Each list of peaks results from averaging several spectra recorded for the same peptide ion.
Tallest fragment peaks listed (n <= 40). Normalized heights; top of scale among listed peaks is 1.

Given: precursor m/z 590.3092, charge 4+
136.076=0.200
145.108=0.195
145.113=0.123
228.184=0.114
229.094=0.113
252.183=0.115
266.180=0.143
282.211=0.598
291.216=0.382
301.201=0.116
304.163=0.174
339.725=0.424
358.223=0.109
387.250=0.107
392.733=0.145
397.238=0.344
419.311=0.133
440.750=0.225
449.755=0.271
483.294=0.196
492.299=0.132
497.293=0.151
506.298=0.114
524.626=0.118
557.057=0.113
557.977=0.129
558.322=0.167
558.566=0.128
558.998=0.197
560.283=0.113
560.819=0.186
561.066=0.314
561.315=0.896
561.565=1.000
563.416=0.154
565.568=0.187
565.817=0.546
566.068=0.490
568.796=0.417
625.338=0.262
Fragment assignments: {"y1": 291.216, "y2": 563.416, "y2++": 282.211, "y3++": 339.725, "y4++": 397.238, "y7++": 568.796, "y8++": 625.338, "b2++": 266.180, "b4++": 358.223, "y7-NH3++": 560.283, "b5-H3PO4++": 392.733, "b6-H3PO4++": 449.755, "b7-H3PO4++": 506.298, "prec-H3PO4++++": 565.817, "internal-NN": 229.094, "intact tag": 145.108, "prec-H3PO4++++ 13C": 566.068}
Ranked matches:
1) (+144.10)-NK(+144.10)PSS(+79.97)NIINNDDDK(+144.10)K(+144.10)	0.80
2) (+144.10)-NK(+144.10)PS(+79.97)SNIINNDDDK(+144.10)K(+144.10)	0.15
Positional isomers that this scan does not fully resolve.

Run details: The sample material stems from Plasmodium falciparum. For these spectra the fragmentation method was HCD.